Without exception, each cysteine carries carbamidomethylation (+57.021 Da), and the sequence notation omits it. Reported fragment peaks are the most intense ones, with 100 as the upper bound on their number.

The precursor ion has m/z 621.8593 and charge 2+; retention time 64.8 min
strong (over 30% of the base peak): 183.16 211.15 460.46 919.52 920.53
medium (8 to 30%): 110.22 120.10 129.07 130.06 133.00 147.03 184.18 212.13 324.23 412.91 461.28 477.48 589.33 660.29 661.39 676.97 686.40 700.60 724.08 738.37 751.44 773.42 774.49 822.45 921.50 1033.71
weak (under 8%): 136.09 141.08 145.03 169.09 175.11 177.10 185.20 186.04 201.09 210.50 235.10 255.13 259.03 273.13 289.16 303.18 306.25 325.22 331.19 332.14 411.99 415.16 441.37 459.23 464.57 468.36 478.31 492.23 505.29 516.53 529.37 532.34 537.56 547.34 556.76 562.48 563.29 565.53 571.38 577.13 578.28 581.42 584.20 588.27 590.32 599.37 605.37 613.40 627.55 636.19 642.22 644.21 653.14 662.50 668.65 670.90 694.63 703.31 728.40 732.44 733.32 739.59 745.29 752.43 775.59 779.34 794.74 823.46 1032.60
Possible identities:
1. LPIPAYEQAIK (very strong, 99%)
Modified residues: none; Molecular formula: C59H95N13O16; Precursor mass error: +1.7 ppm; Intensity explained: 42%; Bond coverage: 8 of 10; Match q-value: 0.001; Protein match: Glycine--tRNA ligase alpha subunit (glyQ, A0A147ISJ2); Residues: 224-234; Residues whose order the peaks leave open: L1-P2, A9-I10
Annotated peaks:
211.15: b_2
919.52: y_8
460.46: y_8^2
183.16: a_2
324.23: b_3
751.44: y_6
147.03: y_1
129.07: y_1-H2O
822.45: y_7
136.09: Y immonium
459.23: y_4
752.43: y_6 iso1
1032.60: y_9
588.27: y_5
823.46: y_7 iso1
492.23: b_5
306.25: b_3-H2O
331.19: y_3

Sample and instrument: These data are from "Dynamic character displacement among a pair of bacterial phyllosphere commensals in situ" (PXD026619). The study covers Rhizobium sp. Leaf68 and Sphingomonas sp. Leaf257. Protein cleavage by trypsin. For these measurements the instrument was Orbitrap Fusion and fragmentation was done by HCD. Low-resolution MS/MS; allow 0.5 m/z on fragment masses.